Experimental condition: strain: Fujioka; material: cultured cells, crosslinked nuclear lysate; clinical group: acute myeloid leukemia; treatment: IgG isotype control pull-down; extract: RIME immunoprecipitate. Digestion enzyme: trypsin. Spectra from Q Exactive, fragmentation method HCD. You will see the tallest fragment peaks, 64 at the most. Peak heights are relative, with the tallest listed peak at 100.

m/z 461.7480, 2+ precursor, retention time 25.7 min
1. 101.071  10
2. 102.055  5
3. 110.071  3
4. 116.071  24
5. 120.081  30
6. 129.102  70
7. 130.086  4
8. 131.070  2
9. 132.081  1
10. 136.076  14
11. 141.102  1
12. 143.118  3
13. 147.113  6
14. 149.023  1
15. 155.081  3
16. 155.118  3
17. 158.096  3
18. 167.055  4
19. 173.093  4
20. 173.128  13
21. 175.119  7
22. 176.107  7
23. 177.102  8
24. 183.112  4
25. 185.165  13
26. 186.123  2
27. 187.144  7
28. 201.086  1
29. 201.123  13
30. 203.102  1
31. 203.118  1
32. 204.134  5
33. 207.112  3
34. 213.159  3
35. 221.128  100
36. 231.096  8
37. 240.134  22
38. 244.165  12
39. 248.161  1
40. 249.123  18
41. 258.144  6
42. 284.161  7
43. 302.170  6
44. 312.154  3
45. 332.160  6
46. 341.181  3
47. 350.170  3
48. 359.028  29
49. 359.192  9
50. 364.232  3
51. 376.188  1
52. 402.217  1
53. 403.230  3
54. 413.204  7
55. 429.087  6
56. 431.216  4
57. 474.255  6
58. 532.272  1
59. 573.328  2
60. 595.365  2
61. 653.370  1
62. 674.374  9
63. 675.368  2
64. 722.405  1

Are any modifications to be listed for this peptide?
Nope.

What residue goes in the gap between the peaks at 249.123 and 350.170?
The gap amounts to 101.047; the matching residue is threonine (T) at residue mass 101.048.

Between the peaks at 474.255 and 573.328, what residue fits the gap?
gap=99.073; residue=valine (V); residue mass=99.068

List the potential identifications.
* TFTVTEKP 0.98

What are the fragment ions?
y1 116.071 | y2 244.165 | y4 474.255 | y5 573.328 | y6 674.374 | b2 249.123 | b3 350.170 | y7-H2O²⁺ 402.217 | b3-H2O 332.160 | b5-H2O 532.272 | a2 221.128 | internal TVT-H2O 284.161 | internal TVT 302.170 | internal TEK-H2O 341.181 | internal TEK 359.192 | internal TVTE 431.216 | imm(E) 102.055 | imm(F) 120.081